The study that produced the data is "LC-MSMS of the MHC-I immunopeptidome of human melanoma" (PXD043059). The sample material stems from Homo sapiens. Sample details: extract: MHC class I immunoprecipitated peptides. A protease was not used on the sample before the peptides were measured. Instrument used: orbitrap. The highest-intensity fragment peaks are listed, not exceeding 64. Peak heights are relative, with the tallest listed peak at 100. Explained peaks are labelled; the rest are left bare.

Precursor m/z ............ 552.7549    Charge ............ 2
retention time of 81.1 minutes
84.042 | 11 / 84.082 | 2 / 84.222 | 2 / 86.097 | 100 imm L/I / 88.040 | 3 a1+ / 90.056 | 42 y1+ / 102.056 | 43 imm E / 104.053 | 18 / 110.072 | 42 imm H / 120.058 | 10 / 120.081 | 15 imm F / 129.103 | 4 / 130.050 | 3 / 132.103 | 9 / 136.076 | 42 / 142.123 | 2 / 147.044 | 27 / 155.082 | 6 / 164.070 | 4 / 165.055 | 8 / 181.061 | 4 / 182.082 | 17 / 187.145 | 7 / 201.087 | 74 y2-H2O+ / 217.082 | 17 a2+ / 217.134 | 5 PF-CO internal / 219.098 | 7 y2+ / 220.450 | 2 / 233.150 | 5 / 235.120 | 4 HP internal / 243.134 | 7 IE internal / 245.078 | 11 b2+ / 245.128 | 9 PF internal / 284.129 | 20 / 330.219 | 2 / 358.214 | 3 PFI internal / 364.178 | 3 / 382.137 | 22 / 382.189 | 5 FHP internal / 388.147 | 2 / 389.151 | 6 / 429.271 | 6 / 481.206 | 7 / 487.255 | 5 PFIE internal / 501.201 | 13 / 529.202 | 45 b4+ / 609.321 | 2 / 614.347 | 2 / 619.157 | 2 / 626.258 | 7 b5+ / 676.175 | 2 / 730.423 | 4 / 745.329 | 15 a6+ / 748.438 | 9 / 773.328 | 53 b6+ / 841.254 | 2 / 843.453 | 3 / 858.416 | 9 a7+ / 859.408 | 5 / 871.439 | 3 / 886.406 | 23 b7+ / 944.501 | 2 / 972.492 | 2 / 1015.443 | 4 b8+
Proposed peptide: DEFHPFIEA, fairly high
Monoisotopic mass: 1103.4924 Da | Precursor mass error: +2.6 ppm | Explained intensity: 65% | Backbone bonds with an ion: 6 of 8 | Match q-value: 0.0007 | Stretches of unproven order: D1-E2, F3-H4